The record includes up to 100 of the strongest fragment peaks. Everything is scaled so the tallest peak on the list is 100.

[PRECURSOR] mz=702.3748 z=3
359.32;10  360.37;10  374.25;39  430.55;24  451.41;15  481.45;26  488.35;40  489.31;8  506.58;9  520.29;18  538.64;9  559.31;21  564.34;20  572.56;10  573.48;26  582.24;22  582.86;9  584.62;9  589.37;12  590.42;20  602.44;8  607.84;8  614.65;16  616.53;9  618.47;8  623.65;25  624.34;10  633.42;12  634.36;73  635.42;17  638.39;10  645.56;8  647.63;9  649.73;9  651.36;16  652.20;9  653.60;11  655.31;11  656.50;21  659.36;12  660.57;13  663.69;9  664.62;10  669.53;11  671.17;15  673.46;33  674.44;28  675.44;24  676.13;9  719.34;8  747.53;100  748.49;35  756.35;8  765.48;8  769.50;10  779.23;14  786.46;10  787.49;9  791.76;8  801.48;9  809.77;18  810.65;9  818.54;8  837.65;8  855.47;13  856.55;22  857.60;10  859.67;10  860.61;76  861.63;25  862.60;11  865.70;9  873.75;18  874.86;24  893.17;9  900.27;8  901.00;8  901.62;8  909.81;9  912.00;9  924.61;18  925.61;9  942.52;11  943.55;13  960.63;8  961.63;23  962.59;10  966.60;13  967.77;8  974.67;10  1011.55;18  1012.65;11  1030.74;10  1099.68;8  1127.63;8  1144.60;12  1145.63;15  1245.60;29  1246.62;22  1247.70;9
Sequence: (itraq8)-SQNIITDSSS(-h2o)LNAEAIR [30%] or (itraq8)-SQNIITDS(-h2o)SSLNAEAIR [25%] or (itraq8)-SQNIITDSS(-h2o)SLNAEAIR [20%] or (itraq8)-SQNIITD(-h2o)SSSLNAEAIR [5%]
Too few site-determining ions to place the modification firmly.
Protein match: Spectrin beta chain (Sptbn1, A6JQC5)
Assignments (first sequence):
m/z 359.32: y3
m/z 374.25: b4++
m/z 488.35: y4
m/z 489.31: y4 isotope
m/z 520.29: b2
m/z 559.31: y5
m/z 623.65: y12++
m/z 634.36: b3
m/z 635.42: b3 isotope
m/z 660.57: b10++
m/z 673.46: y6
m/z 747.53: b4
m/z 748.49: b4 isotope
m/z 769.50: y7-NH3
m/z 786.46: y7
m/z 809.77: b13++
m/z 855.47: y8
m/z 860.61: b5
m/z 861.63: b5 isotope
m/z 909.81: b15++
m/z 942.52: y9
m/z 961.63: b6
m/z 962.59: b6 isotope
m/z 1127.63: y11-NH3
m/z 1144.60: y11
m/z 1245.60: y12
m/z 1246.62: y12 isotope

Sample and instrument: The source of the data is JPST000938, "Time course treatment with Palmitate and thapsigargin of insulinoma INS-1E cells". Sample source (organism): Rattus rattus. Sample details: material: INS-1E insulinoma cells; strain: INS-1E. Proteins were proteolysed with trypsin. Spectra were recorded on LTQ Orbitrap Velos using CID fragmentation. Fragments were measured at unit resolution, so match them within 0.5 m/z.